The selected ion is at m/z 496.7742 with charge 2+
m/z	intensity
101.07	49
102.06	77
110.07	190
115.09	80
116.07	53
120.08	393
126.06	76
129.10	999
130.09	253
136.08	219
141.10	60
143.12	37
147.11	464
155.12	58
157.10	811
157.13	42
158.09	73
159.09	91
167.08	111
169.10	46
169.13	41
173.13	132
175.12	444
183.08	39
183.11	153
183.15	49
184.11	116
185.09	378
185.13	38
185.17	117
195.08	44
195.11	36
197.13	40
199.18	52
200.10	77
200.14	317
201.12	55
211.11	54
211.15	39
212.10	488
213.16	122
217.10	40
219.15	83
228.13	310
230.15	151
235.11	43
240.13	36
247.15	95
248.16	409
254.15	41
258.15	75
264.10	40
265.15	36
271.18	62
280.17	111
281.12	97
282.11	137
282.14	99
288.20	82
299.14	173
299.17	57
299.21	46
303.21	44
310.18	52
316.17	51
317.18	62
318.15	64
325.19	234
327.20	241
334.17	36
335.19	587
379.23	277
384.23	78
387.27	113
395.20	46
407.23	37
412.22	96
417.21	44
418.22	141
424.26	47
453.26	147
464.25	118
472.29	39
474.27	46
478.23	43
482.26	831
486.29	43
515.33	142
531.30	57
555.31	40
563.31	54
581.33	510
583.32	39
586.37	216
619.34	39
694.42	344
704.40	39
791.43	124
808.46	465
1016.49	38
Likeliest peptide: SPNLVFSTK
Assignment confidence: 0.99
Molecular formula: C45H73N11O14
Precursor error: +0.0 ppm
Explained intensity: 68%
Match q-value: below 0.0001
Observed mass: 991.534 Da
Order not fixed by the main ion series: none
Marked peaks:
* 120.08 = immonium F
* 129.10 = y1-18
* 130.09 = y1-17
* 147.11 = y1
* 157.10 = a2
* 167.08 = b2-18
* 184.11 = int(PN-28)
* 185.09 = b2
* 185.17 = int(LV-28)
* 200.14 = int(NL-28)
* 212.10 = int(PN)
* 213.16 = int(LV)
* 217.10 = int(FS-18)
* 219.15 = int(VF-28)
* 228.13 = int(NL)
* 230.15 = y2-18
* 235.11 = int(FS)
* 247.15 = int(VF)
* 248.16 = y2
* 281.12 = b3-18
* 282.11 = b3-17
* 299.14 = b3
* 316.17 = int(VFS-18)
* 317.18 = y3-18
* 325.19 = int(PNL)
* 327.20 = int(NLV)
* 334.17 = int(VFS)
* 335.19 = y3
* 384.23 = a4
* 395.20 = b4-17
* 412.22 = b4
* 424.26 = int(PNLV)
* 453.26 = y8^2+
* 464.25 = y4-18
* 474.27 = int(NLVF)
* 482.26 = y4
* 581.33 = y5
* 694.42 = y6
* 791.43 = y7-17
* 808.46 = y7

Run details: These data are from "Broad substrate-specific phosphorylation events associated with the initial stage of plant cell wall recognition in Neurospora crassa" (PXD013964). Material from Neurospora crassa was analysed. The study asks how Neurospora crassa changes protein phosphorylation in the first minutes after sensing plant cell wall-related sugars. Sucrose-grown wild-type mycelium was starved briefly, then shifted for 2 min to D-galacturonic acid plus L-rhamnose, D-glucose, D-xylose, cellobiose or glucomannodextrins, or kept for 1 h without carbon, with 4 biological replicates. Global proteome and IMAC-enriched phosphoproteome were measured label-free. Sample details: strain: FGSC 2489; genotype: wild type; medium: Vogel's salts, pre-grown on 2% sucrose; treatment: D-xylose; dose: 2 mM; time: 2 minute. The sample was digested using trypsin. The data come from Q Exactive.